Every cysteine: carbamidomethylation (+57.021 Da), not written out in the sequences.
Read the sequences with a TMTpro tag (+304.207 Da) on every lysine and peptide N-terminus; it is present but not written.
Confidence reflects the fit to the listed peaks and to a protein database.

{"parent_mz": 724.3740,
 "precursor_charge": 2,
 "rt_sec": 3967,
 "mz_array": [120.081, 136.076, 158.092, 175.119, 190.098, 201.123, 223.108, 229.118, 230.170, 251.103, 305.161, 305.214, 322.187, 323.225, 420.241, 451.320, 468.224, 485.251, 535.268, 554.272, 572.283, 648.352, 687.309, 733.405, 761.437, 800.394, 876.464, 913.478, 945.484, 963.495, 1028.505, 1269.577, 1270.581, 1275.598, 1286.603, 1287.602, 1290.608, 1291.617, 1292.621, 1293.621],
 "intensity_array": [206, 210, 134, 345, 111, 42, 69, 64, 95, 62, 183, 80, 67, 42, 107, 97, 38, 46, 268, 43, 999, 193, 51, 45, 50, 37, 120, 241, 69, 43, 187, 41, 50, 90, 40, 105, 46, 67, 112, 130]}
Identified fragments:
  120.081 F immonium
  136.076 Y immonium
  158.092 y1-NH3
  175.119 y1
  201.123 internal-LS
  229.118 internal-DL
  305.161 y2-NH3
  305.214 whole tag
  322.187 y2
  420.241 b1
  468.224 y3-NH3
  485.251 y3
  535.268 b2
  648.352 b3
  687.309 y5
  761.437 b4
  800.394 y6
  913.478 y7
  945.484 b6-H2O
  963.495 b6
  1028.505 y8
Assignment: DDLLSDYFR
Match confidence: good
Could also be: DDLLDSYFR - speculative
Modifications: only the fixed ones | Formula: C59[13C]7H99N13[15N]2O21 | Error: +1.3 ppm | Intensity explained: 53% | Bonds covered: 7 of 8 | From protein: Coiled-coil domain containing 88C (Ccdc88c, A0A8I5ZTX2) | Taxon: Rattus norvegicus | Neutral mass: 1446.733 Da

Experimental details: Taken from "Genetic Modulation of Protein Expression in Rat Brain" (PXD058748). Sample origin: Rattus norvegicus. The sample: material: whole brain. The protein sample was treated with trypsin for digestion. Mass spectrometer: Orbitrap Fusion. Fragmentation method: HCD.